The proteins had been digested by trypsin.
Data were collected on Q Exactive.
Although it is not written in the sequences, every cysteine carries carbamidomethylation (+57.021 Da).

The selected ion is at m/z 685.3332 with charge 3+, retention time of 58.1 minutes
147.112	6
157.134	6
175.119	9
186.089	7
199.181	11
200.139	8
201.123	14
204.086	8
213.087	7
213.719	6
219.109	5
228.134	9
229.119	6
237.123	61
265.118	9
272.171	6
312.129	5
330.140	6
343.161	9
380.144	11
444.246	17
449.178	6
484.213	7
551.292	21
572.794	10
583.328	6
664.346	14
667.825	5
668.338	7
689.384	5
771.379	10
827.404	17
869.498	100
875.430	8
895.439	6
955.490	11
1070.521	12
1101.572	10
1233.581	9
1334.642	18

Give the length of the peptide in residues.
It has 16 residues.

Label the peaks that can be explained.
175.119 = y1 +R | 272.171 = y2 +P | 664.346 = y5 +YQT | 827.404 = y6 +Y | 955.490 = y7 +K | 1070.521 = y8 +D | 1233.581 = y9 +Y | 1334.642 = y10 +T | 667.825 = y10++ | 895.439 = y14++ | 265.118 = b2 +TY | 380.144 = b3 +D | 237.123 = a2 | 343.161 = internal DLN

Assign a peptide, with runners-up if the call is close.
TYDLNITYDKYYQTPR (0.99)

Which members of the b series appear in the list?
b2 and b3.

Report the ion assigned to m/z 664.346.
The ion y5 gives the peak at m/z 664.346; it corresponds to the last 5 residues (YQTPR), charge 1+.